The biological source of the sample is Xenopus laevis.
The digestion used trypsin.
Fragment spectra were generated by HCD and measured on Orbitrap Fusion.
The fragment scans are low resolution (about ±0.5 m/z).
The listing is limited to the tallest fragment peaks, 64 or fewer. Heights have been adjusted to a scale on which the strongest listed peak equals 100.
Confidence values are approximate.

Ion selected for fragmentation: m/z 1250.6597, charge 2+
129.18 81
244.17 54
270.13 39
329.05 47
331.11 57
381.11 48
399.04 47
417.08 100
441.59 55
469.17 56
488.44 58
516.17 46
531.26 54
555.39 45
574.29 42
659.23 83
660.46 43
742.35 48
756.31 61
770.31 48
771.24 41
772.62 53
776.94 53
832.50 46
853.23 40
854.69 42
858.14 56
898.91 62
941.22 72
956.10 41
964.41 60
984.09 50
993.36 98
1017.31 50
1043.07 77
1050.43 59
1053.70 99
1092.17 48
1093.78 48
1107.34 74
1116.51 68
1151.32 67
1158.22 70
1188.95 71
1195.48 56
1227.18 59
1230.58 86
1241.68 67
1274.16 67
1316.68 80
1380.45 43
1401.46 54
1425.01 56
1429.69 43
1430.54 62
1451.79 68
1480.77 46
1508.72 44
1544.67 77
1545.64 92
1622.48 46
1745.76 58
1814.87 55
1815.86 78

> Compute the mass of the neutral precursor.
2499.305 Da, which is the difference m/z − 1.00728 multiplied by 2.

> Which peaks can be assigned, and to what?
244.17 y2+, 270.13 b3-H2O+, 331.11 y3+, 417.08 b4+, 516.17 b5+, 531.26 y5+, 659.23 y6+, 964.41 y18++, 1017.31 y9+, 1116.51 y10+, 1241.68 precursor-H2O++, 1316.68 y12+, 1429.69 y13+, 1544.67 y14+, 1545.64 y14+ M+1, 1814.87 y17+

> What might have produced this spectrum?
VSTEVGIGNVDLSIVDKDQSISPK
Assignment confidence: 99%
Not ruled out: nothing close

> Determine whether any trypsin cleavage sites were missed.
Uncut after K17; total 1.

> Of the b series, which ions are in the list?
b4 and b5.